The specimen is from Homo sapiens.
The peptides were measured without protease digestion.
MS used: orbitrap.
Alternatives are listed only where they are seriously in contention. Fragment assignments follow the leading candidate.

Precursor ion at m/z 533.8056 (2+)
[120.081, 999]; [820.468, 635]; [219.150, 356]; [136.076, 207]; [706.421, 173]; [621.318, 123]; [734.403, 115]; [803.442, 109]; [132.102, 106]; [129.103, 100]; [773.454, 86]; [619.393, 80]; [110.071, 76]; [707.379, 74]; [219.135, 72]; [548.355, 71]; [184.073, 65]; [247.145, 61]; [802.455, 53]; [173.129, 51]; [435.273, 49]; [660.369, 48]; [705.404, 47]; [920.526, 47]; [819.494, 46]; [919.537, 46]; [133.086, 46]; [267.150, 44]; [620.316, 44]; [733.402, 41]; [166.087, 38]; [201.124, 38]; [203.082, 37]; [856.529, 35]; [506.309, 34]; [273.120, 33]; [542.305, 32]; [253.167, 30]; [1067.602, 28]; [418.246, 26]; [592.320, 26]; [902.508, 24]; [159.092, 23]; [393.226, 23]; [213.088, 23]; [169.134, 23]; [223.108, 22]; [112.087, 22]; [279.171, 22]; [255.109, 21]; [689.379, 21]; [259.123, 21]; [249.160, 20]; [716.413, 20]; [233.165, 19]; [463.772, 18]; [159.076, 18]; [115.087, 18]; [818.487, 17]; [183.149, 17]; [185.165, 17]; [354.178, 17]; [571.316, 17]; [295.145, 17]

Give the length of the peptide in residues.
9 residues.

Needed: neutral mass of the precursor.
1065.597 Da = 2 × (m/z − 1.00728).

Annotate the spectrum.
112.087 Imm-R-NH3
120.081 Imm-F
132.102 y1
159.076 internal-SA
219.150 a2
247.145 b2
255.109 internal-NSA-H2O
273.120 internal-NSA
279.171 y2
418.246 y3-NH3
435.273 y3
548.355 y4
619.393 y5
706.421 y6
802.455 y7-H2O
803.442 y7-NH3
820.468 y7
902.508 y8-NH3
919.537 y8

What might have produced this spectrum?
FVNSAIRFL (almost certain, 99%)